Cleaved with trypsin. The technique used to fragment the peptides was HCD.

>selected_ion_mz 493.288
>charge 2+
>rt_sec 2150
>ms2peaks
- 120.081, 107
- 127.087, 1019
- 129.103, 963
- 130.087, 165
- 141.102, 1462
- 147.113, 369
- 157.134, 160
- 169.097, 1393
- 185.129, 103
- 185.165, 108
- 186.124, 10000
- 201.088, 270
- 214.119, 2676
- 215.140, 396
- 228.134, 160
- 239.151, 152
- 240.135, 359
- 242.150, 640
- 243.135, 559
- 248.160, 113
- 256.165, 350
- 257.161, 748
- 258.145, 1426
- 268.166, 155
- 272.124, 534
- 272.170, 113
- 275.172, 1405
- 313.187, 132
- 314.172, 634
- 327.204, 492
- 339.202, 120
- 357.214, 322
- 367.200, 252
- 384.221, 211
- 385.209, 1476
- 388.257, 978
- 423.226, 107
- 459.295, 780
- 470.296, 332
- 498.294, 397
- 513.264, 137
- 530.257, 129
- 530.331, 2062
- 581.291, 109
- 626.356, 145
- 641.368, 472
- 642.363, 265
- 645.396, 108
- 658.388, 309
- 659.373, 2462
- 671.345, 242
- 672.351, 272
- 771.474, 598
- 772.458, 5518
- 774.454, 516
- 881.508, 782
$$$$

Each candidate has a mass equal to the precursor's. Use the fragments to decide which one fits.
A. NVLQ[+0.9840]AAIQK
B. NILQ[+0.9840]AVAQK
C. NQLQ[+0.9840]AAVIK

A fits best. Matches among the b and y ions: 9 for A, 3 for B and 1 for C.

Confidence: 99%
Ions assigned:
- 129.103: y1-H2O
- 130.087: y1-NH3
- 147.113: y1
- 157.134: int(AI-CO)
- 185.129: int(AI)
- 186.124: a2
- 201.088: int(Q[+0.9840]A)
- 214.119: b2
- 215.140: int(LQ[+0.9840]-CO)
- 242.150: int(IQ)
- 243.135: int(LQ[+0.9840])
- 256.165: int(AAI)
- 257.161: y2-H2O
- 258.145: y2-NH3
- 272.124: int(Q[+0.9840]AA)
- 275.172: y2
- 313.187: int(AIQ)
- 314.172: int(LQ[+0.9840]A)
- 327.204: b3
- 385.209: int(LQ[+0.9840]AA)
- 388.257: y3
- 459.295: y4
- 530.331: y5
- 581.291: b6-NH3
- 659.373: y6
- 772.458: y7